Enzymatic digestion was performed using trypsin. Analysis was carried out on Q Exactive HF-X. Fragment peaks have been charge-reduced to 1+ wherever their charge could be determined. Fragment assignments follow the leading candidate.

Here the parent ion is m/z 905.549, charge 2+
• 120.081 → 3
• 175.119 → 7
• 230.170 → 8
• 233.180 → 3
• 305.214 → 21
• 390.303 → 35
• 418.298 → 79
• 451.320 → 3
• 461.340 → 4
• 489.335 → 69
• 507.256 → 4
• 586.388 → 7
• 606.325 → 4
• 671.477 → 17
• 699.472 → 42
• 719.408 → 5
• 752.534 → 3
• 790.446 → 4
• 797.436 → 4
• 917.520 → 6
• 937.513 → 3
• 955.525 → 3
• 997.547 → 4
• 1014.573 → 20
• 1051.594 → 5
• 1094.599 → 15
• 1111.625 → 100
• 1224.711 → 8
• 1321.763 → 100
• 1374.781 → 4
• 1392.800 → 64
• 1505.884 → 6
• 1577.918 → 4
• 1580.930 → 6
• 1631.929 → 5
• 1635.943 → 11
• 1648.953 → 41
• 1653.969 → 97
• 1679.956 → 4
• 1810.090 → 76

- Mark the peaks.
  y1	175.119
y8	917.520
y9	1014.573
y10	1111.625
y11	1224.711
y12	1321.763
y13	1392.800
b1	418.298
b2	489.335
b3	586.388
b4	699.472
y9-NH3	997.547
y10-NH3	1094.599
y13-H2O	1374.781
a1	390.303
a2	461.340
a4	671.477
parent	1810.090
internal PPPSQ	507.256
internal PPPSQV	606.325
immonium F	120.081
cleaved tag	305.214

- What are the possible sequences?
  (+304.21)-IAPLPPPSQVLAFR
Probability: 99%